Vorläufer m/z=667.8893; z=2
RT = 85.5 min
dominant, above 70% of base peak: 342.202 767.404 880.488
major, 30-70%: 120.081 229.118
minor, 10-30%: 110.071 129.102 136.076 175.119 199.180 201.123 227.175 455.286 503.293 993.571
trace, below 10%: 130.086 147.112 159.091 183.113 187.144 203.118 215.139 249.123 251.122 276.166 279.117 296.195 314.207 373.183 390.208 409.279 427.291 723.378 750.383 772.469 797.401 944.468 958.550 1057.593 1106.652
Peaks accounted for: [(175.119, "y1 +R"), (276.166, "y2 +T"), (390.208, "y3 +N"), (503.293, "y4 +L"), (767.404, "y6 +TY"), (880.488, "y7 +I"), (993.571, "y8 +L"), (1106.652, "y9 +L"), (229.118, "b2 +LD"), (342.202, "b3 +L"), (455.286, "b4 +L"), (373.183, "y3-17"), (750.383, "y6-17"), (201.123, "a2"), (314.207, "a3"), (427.291, "a4"), (187.144, "int(IT-28)"), (199.180, "int(LL-28)"), (215.139, "int(IT)"), (227.175, "int(LL)"), (136.076, "imm. Y")]
Putative peptide: LDLLITYLNTR, firm, 99%
Modifications: none | Theoretical neutral mass: 1333.7606 Da | Error: +2.6 ppm | Explained intensity: 74% | Cleavages seen: 8 of 10 | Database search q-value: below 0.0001 | Source protein: Caspase-8 (CASP8, Q14790) | Protein's organism: Homo sapiens | Observed mass: 1333.764 Da

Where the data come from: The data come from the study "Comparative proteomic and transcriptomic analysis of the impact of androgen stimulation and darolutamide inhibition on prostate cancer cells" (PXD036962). Source species: Homo sapiens. The sample: strain: VCaP; material: prostate cancer cell line. The digestion used trypsin. The peptide ions were fragmented by HCD; the mass spectrometer was Q Exactive Plus.